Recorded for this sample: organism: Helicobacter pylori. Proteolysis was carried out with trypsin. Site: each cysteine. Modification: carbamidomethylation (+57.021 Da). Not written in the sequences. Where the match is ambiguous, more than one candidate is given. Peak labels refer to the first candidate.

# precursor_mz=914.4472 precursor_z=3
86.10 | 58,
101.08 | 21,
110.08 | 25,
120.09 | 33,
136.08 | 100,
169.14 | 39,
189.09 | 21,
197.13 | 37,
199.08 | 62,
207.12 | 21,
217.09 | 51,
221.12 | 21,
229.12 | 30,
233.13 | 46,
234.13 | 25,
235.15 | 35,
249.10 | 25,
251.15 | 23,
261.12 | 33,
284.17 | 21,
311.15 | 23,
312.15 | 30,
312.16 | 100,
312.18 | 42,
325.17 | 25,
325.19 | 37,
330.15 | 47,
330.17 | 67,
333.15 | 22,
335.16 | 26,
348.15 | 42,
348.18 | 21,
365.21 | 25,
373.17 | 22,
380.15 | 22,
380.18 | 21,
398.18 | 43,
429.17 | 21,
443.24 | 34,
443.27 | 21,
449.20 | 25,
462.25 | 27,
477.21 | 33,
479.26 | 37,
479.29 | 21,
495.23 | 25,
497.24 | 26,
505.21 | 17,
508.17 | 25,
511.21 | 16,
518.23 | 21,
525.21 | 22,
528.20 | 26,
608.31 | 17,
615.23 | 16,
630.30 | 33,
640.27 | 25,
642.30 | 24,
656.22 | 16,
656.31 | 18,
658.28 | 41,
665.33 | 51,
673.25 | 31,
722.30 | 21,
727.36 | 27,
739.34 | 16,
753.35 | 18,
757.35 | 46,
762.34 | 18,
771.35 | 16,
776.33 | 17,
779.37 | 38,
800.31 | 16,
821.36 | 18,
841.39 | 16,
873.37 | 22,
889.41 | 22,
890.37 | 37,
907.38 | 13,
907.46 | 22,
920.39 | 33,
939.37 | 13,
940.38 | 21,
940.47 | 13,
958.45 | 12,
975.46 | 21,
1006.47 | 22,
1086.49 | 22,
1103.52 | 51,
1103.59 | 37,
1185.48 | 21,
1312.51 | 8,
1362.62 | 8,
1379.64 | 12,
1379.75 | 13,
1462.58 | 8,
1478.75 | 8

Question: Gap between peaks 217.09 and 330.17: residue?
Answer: The gap is 113.08, which matches leucine or isoleucine (L/I), residue mass 113.08.

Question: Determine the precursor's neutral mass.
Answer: It is 2740.320 Da, since (m/z − 1.00728) × 3 gives that value.

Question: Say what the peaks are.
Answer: y3 = 365.21 | y4 = 479.26 | y5 = 608.31 | y6 = 665.33 | y7 = 779.37 | y8 = 907.46 | y9 = 1006.47 | y10 = 1103.52 | y12 = 1379.64 | y13 = 1478.75 | b2 = 217.09 | b3 = 330.17 | b4 = 443.24 | b11 = 1362.62 | y3-NH3 = 348.18 | y7-NH3 = 762.34 | y8-H2O = 889.41 | y8-NH3 = 890.37 | y9-NH3++ = 495.23 | y10-NH3 = 1086.49 | b2-H2O = 199.08 | b3-H2O = 312.16 | a2 = 189.09 | internal NFA = 333.15 | internal PYS = 348.15 | internal QNGE = 429.17 | internal SFYV = 497.24 | internal YPYS = 511.21 | internal PYSFY = 658.28 | internal PYSFYV = 757.35

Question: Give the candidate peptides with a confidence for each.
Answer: DTLIYPYSFYVYLPVQNGENFAK
Confidence in the match: 85%